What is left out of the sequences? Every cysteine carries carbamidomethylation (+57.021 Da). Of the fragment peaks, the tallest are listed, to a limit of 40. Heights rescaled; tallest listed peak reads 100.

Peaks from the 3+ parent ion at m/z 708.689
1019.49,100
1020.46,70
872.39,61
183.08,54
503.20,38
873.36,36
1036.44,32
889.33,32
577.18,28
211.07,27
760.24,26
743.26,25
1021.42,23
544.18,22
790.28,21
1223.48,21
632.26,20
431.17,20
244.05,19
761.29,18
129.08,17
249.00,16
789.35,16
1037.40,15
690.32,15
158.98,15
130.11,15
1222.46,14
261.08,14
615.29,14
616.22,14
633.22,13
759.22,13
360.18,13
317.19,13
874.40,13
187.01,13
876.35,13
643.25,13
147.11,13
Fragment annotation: 147.11 = y1 +K | 317.19 = y3 +GI | 158.98 = y3(2+) | 503.20 = y5 +GE | 632.26 = y6 +E | 760.24 = y7 +Q | 889.33 = y8 +E | 1036.44 = y9 +F | 1222.46 = y11 +GE | 789.35 = b7 | 129.08 = y1-H2O | 615.29 = y6-NH3 | 743.26 = y7-NH3 | 1037.40 = y9 isotope
ID: VLKDEGFIGEFEQEGEGIK
Estimated probability: 99%
PTMs: none | Formula: C95H146N22O33 | Calculated mass: 2123.0423 Da | Matched intensity: 30% | Cleavages seen: 9 of 18 | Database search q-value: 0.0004 | Species: Trichodesmium erythraeum | Precursor neutral mass: 2123.045 Da | Order taken from the database: V1-F7, G9-E10, G15-E16, G17-I18

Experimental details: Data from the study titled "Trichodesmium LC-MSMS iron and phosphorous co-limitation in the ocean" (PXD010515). Origin (species): Trichodesmium erythraeum IMS101. Sample details: strain: IMS101. Digest: trypsin. Note that the instrument was Orbitrap Fusion. Low-resolution MS/MS; allow 0.5 m/z on fragment masses.